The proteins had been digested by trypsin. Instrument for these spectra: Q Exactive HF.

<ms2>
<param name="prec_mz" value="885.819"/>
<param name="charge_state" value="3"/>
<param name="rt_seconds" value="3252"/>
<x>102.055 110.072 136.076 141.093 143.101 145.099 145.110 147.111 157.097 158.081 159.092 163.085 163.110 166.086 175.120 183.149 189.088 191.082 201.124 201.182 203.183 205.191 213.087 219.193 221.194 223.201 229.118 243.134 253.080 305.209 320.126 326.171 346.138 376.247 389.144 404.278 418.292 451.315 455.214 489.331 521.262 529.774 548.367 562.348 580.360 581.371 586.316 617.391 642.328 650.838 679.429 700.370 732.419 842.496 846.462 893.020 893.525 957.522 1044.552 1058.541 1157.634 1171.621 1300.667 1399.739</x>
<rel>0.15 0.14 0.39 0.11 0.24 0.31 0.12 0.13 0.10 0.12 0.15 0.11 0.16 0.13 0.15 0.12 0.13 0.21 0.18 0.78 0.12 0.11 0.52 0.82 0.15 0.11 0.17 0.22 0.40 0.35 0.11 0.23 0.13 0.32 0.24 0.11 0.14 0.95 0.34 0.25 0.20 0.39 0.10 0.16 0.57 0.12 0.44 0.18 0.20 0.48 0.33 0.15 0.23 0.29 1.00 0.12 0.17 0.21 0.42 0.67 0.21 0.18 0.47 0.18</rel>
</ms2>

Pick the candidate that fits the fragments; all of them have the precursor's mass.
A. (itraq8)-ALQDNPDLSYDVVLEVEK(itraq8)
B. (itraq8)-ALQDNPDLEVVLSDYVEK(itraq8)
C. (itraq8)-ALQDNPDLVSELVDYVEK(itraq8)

B, namely (itraq8)-ALQDNPDLEVVLSDYVEK(itraq8).

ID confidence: 99%
Fragment assignments:
mz,ion
102.055,imm E
136.076,imm Y
201.124,LS internal
213.087,PD internal
229.118,DL internal
243.134,LE internal
326.171,PDL internal
376.247,b1
451.315,y1
455.214,PDLE internal
489.331,b2
562.348,y2-18
580.360,y2
617.391,b3
679.429,y3
732.419,b4
842.496,y4
846.462,b5
957.522,y5
1044.552,y6
1058.541,b7
1157.634,y7
1171.621,b8
1300.667,b9
1399.739,b10